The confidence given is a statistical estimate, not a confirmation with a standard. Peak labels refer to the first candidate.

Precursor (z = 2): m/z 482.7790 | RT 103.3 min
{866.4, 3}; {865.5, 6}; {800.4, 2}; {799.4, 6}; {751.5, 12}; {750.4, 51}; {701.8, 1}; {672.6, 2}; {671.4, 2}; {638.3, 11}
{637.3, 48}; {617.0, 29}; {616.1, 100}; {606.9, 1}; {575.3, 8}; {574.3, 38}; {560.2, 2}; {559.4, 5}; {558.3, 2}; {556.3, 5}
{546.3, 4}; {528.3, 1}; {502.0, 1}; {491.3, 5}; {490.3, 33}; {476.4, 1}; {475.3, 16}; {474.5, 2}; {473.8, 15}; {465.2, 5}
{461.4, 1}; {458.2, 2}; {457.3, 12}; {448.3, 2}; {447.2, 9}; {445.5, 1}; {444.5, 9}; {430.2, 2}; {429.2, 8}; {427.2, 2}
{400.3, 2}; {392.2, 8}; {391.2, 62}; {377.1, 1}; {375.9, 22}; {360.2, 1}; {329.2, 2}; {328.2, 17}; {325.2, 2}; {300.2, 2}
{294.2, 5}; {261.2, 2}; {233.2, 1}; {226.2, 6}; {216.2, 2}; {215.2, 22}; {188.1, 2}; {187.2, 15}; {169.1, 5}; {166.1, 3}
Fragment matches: 391.2 = y3, 750.4 = y6, 637.3 = y5, 574.3 = b5, 490.3 = y4, 215.2 = b2, 375.9 = y6 2+, 328.2 = b3, 475.3 = b4, 187.2 = a2, 473.8 = precursor-H2O 2+, 457.3 = b4-H2O, 751.5 = y6 M+1, 638.3 = y5 M+1, 447.2 = a4, 575.3 = b5 M+1, 392.2 = y3 M+1, 865.5 = y7, 799.4 = b7, 294.2 = y2, 491.3 = y4 M+1, 556.3 = b5-H2O, 546.3 = a5, 166.1 = y1, 866.4 = y7 M+1, 300.2 = a3, 800.4 = b7 M+1, 458.2 = b4-H2O M+1, 671.4 = b6, 476.4 = b4 M+1
Assignment: VDLFVPKF - 0.99
Modifications: none | Formula: C49H73N9O11 | Precursor error: +0.5 ppm | Species: Homo sapiens | Precursor neutral mass: 963.543 Da | Stretches of unproven order: none

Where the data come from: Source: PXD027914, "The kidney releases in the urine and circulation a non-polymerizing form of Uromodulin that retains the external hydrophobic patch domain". The sample is from Homo sapiens. The sample: method: Orbitrap Fusion Lumos, chymotrypsin digest, CID. The peptides come from proteins digested with chymotrypsin. Fragmentation was carried out by CID. Expect fragment mass errors of up to 0.5 m/z.